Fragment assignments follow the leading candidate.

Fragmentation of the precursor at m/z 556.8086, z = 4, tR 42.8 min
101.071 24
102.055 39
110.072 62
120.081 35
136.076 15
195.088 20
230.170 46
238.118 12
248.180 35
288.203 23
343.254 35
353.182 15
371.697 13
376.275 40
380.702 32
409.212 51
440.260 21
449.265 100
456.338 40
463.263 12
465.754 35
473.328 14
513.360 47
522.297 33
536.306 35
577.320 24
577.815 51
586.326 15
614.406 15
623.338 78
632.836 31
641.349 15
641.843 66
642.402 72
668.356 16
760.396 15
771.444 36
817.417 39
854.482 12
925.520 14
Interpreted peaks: 623.338 is y3; 642.402 is b4; 641.843 is y9-NH3^2; 110.072 is immonium H; 577.815 is y8-NH3^2; 409.212 is y5^2; 513.360 is b3; 230.170 is cleaved tag; 376.275 is y1; 456.338 is b2; 102.055 is immonium E; 817.417 is y5; 771.444 is b5; 465.754 is y6^2; 343.254 is b1; 536.306 is y2; 522.297 is y7^2; 380.702 is y4^2; 577.320 is y8-H2O^2; 101.071 is immonium Q; 195.088 is internal GH; 760.396 is y4; 586.326 is y8^2; 641.349 is y9-H2O^2; 614.406 is a4; 925.520 is b7; 371.697 is y4-H2O^2; 854.482 is b6
Best match: [TMT6plex]-LLGEET[Dehydrated]AQQLLGHSC[Carbamidomethyl]K[TMT6plex]
Reliability: good, 90%
Mods: a TMT 6/10/11-plex tag on the N-terminus, dehydration on T6, carbamidomethylation on C15 and a TMT 6/10/11-plex tag on K16 | Measured neutral mass: 2223.205 Da | Stretches of unproven order: none

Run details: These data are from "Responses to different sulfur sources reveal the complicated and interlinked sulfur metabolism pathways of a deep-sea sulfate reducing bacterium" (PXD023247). Sample origin: Oceanidesulfovibrio marinus. Sample details: run type: fraction series; strain: CS1; material: cells. The sample was digested using trypsin. Measured on Q Exactive Plus (HCD).